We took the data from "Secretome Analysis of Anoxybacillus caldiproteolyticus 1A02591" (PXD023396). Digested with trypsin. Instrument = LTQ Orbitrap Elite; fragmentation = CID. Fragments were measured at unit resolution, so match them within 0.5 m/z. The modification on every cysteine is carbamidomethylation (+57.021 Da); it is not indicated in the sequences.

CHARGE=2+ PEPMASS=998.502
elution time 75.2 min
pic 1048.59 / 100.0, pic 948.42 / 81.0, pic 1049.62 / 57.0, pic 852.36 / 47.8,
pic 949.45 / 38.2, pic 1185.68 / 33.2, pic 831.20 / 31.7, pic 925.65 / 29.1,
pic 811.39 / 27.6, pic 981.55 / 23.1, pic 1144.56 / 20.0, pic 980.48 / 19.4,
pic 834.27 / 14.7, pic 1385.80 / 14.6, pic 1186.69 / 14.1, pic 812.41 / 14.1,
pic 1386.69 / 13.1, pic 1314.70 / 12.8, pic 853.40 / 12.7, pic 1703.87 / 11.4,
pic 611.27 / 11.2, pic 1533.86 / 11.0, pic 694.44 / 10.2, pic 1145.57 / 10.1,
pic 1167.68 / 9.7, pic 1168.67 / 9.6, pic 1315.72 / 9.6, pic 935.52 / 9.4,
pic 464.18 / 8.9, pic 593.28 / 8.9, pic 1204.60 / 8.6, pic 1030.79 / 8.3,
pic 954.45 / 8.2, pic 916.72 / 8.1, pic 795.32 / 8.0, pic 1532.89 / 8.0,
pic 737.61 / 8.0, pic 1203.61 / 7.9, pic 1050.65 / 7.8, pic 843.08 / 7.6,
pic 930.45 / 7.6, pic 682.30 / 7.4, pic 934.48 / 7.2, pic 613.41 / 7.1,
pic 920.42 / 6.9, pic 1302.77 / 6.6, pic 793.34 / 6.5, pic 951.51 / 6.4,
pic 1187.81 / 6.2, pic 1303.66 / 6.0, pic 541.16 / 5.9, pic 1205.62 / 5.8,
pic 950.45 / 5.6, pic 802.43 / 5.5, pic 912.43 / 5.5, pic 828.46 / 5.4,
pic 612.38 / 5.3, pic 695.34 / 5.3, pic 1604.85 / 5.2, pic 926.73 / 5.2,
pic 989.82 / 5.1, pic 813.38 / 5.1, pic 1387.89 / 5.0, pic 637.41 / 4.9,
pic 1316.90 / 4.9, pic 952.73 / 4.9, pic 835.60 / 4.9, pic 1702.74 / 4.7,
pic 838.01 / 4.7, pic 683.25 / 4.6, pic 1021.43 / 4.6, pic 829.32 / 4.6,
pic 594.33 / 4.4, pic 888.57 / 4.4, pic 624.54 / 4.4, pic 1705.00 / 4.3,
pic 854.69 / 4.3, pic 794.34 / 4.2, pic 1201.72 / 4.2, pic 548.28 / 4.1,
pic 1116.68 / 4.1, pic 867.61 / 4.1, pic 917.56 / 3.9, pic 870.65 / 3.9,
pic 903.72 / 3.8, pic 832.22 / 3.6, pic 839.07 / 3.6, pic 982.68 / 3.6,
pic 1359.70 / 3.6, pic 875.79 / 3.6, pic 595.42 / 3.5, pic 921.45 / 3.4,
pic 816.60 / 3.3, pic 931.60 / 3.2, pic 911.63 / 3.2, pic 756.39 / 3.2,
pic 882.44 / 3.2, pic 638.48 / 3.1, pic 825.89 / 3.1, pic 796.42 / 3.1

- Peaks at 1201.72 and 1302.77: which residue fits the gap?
  The residue matching the gap of 101.05 is threonine (T), residue mass 101.05.

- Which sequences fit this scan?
  YGDKFAEHPVGTGPFVFK (firm, 99%)

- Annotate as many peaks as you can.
  b4 (464.18) | b5-H2O (593.28) | b5 (611.27) | b5 M+1 (612.38) | y5 (637.41) | b6 (682.30) | y6 (694.44) | y6 M+1 (695.34) | b7-H2O (793.34) | y7 (795.32) | y7 M+1 (796.42) | b7 (811.39) | b7 M+1 (812.41) | y15 2+ (831.20) | y8 (852.36) | y8 M+1 (853.40) | y16 2+ (888.57) | a8 (920.42) | b17 2+ (925.65) | b8-H2O (930.45) | b8-H2O M+1 (931.60) | y9-NH3 (934.48) | b8 (948.42) | b8 M+1 (949.45) | y9 (951.51) | y10 (1048.59) | y10 M+1 (1049.62) | b10 (1144.56) | b10 M+1 (1145.57) | y11-H2O (1167.68) | y11 (1185.68) | y11 M+1 (1186.69) | b11 (1201.72) | b12 (1302.77) | b12 M+1 (1303.66) | y12 (1314.70) | y12 M+1 (1315.72) | b13 (1359.70) | y13 (1385.80) | y13 M+1 (1386.69) | y14 (1532.89) | b16 (1702.74)

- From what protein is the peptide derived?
  Peptide/nickel transport system substrate-binding protein (HNR31_003347, A0A7V9Z9G4), residues 196 to 213.

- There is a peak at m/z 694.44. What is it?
  The ion y6 accounts for m/z 694.44: the last 6 residues (GPFVFK), charge 1+.

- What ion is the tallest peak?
  That peak, m/z 1048.59, is y10: the last 10 residues (PVGTGPFVFK), charge 1+.

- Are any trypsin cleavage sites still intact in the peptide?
  The chain stayed uncut after K4, which makes 1.